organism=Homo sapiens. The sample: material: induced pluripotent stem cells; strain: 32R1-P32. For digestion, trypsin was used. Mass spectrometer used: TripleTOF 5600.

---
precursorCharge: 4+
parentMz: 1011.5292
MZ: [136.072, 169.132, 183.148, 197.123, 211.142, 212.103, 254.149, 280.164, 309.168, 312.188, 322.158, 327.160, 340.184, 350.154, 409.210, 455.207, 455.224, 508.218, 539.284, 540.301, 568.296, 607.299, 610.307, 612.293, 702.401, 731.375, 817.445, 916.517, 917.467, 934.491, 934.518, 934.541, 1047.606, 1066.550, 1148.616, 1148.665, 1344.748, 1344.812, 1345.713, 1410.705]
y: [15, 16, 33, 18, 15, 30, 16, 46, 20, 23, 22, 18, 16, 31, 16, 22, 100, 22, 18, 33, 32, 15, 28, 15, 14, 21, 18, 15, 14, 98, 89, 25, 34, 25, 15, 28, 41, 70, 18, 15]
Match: YWGTPIPIVHC(cam)PVC(cam)GPTPVPLEDLPVTLPNIASFTGK
Estimated probability: 60%
Other contenders: n/a
Peak labels: 322.158 (a2); 340.184 (internal PLE); 350.154 (b2); 508.218 (b4); 539.284 (y5); 568.296 (internal PLEDL); 607.299 (internal PIVHC(cam)); 917.467 (y9-NH3); 934.491 (y9); 1148.616 (y11); 1344.748 (y13)